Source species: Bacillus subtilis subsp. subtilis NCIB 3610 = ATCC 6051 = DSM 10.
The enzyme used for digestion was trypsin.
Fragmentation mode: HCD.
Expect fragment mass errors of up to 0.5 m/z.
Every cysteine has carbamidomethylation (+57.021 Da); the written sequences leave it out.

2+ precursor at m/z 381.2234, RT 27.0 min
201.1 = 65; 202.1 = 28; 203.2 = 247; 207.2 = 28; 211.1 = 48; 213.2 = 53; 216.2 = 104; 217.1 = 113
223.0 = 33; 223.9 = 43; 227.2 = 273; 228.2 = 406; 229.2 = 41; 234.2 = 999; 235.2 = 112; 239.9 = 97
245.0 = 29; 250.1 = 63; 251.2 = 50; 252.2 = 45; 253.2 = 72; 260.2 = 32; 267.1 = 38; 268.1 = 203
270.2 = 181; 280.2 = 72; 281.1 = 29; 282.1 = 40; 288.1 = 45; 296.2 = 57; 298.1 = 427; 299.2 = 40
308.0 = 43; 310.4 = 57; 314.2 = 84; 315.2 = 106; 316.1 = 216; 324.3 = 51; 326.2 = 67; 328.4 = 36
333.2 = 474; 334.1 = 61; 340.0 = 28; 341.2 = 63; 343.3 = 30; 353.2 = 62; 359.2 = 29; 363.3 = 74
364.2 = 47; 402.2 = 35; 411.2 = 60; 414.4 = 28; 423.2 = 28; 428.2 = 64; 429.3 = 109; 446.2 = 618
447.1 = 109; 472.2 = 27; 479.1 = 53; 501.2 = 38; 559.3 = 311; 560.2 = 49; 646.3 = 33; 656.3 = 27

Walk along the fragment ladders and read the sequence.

Given a precursor m/z of 381.2234 and a charge of 2+, the neutral mass equals 760.432 Da.

y series, reading in from the C-terminus, initial value water plus a proton (19.018):
y2 234.2: +215.2 = possibly K/Q + S, or N + T (order not shown)
y3 333.2: +99.0 = V
y4 446.2: +113.0 = L/I
y5 559.3: +113.1 = L/I
y6 646.3: +87.0 = S
Interval from the last y ion to the full peptide (MH+): 115.1 = D

b-ion ladder, read starting at the N-terminus, from a single proton (1.007):
b2 203.2: +202.2 = possibly A + M, or D + S, or T + T (order not shown)
b3 316.1: +112.9 = L/I

From these steps alone: DSLLV<gap 215.2>. Each L may be isoleucine.

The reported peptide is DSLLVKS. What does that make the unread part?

KS accounts for the 215.2 gap (calc. 215.127).
The whole peptide comes to 760.433 Da, against 760.432 measured.

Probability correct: 0.99
Interpreted peaks: b2 203.2; y2-H2O 216.2; y2-NH3 217.1; y2 234.2; a3 288.1; b3-H2O 298.1; b3 316.1; y3 333.2; b4-H2O 411.2; y4-H2O 428.2; b4 or y4-NH3 429.3; y4 446.2; y4 isotope 447.1; y5 559.3; y5 isotope 560.2; y6 646.3